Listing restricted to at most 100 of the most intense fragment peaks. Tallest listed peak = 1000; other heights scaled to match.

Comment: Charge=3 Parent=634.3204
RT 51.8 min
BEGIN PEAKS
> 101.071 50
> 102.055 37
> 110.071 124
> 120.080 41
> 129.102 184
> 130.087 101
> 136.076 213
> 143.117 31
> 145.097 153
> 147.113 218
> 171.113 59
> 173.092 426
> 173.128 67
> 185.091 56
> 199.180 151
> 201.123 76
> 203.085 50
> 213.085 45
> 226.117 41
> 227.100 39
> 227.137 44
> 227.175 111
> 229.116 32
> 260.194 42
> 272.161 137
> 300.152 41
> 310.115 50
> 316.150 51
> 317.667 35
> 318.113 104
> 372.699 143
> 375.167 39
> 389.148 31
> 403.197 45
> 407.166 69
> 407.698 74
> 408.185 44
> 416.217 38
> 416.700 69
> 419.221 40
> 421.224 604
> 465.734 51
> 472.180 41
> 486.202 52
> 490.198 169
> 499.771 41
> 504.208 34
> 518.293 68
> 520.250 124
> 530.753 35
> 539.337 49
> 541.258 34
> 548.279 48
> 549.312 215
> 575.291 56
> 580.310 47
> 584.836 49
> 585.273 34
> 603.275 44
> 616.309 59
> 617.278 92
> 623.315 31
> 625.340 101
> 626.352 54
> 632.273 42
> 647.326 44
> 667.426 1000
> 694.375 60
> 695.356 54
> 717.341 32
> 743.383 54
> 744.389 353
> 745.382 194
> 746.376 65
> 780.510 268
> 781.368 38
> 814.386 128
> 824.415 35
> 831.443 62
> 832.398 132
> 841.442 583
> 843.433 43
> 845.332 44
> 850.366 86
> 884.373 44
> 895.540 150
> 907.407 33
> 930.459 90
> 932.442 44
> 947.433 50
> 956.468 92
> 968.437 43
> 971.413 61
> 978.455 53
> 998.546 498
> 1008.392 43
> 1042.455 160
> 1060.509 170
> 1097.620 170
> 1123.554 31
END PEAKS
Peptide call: IPHGDPQSLDPPEVSNAK 99%
Modified residues: none
Chemical formula: C82H129N23O29
Calculated mass: 1899.9327 Da
Backbone bonds with an ion: 9 of 17
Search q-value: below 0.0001
Source protein: A-type potassium channel modulatory protein DPP6 (Dpp6, Q9Z218)
Organism: Mus musculus
Measured neutral mass: 1899.939 Da
Order not fixed by the main ion series: I1-D5, P6-S8, S15-A17
Ions assigned: y8(2+) (421.224); y8 (841.442); y7 (744.389); y1 (147.113); y1-18 (129.102); b10 (1060.509); y7(2+) (372.699); b8 (832.398); b8-18 (814.386); b5 (520.250); imm. H (110.071); y1-17 (130.087); y9 (956.468); y2-17 (201.123); b8-18(2+) (407.698); internal PHGD (407.166); b8(2+) (416.700); y5 (518.293); internal SLD (316.150); imm. Q (101.071); internal HGD (310.115); b8-17(2+) (408.185); y6 (647.326); b6-18(2+) (300.152); y4 (419.221); imm. E (102.055); b10(2+) (530.753); y8-17 (824.415); internal PQSLD (541.258)

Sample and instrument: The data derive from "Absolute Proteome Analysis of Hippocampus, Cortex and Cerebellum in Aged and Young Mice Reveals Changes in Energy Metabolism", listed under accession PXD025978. Organism(s): Mus musculus. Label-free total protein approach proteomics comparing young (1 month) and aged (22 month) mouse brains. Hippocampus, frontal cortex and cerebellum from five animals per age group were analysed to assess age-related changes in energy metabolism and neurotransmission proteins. Experimental condition: strain: C57BL/10J; extract: SDS lysate, MED FASP LysC and trypsin digest. Proteolysis was carried out with trypsin. Spectra from Q Exactive HF, fragmentation method HCD.